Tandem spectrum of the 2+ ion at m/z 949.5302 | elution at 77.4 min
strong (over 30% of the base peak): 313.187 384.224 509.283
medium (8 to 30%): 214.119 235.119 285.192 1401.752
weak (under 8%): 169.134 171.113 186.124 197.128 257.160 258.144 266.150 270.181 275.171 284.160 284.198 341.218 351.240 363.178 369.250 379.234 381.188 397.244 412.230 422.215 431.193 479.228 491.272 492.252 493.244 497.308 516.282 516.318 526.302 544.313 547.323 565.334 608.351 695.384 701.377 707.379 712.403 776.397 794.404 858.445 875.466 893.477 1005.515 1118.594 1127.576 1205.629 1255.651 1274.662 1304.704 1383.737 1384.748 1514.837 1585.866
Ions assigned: 169.134: internal-PV-CO, 171.113: internal-VA, 186.124: a2, 197.128: internal-PV, 214.119: b2, 235.119: internal-PH, 257.160: y2-H2O, 258.144: y2-NH3, 266.150: internal-PVS-H2O, 275.171: y2, 284.160: internal-PVS, 284.198: internal-LVA, 285.192: a3, 313.187: b3, 363.178: internal-PHQ, 384.224: b4, 397.244: internal-IPVS, 412.230: y3, 491.272: y4-H2O, 492.252: y4-NH3, 497.308: b5, 509.283: y4, 544.313: internal-PVSIF, 608.351: y5, 695.384: y6, 701.377: y12++, 707.379: internal-PVSIFY, 858.445: y7, 1005.515: y8, 1118.594: y9, 1205.629: y10, 1304.704: y11, 1383.737: y12-H2O, 1384.748: y12-H2O isotope, 1401.752: y12, 1514.837: y13, 1585.866: y14
Best hit: (+43.01)-GLVAIPVSIFYSVPHQK (prob. 0.99)
Bond coverage: 14 of 16 | Protein: Kynurenine--oxoglutarate transaminase 1 (KYAT1, Q16773) | Residues: 375-391 | Organism: Homo sapiens | Observed mass: 1897.046 Da | Residues whose order the peaks leave open: G1-L2, Q16-K17

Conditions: Species sampled: Homo sapiens. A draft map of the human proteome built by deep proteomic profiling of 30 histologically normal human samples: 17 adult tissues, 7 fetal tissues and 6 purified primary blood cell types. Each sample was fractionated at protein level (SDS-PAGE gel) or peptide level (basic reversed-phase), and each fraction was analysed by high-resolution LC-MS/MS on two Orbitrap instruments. Experimental condition: clinical group: histologically normal; time: adult; material: CD4+ T cells; extract: basic reversed-phase peptide fractionation; method: basic reversed-phase fractionation, LTQ Orbitrap Elite; fraction: 04. Proteins were digested with trypsin. Spectra were acquired by HCD fragmentation.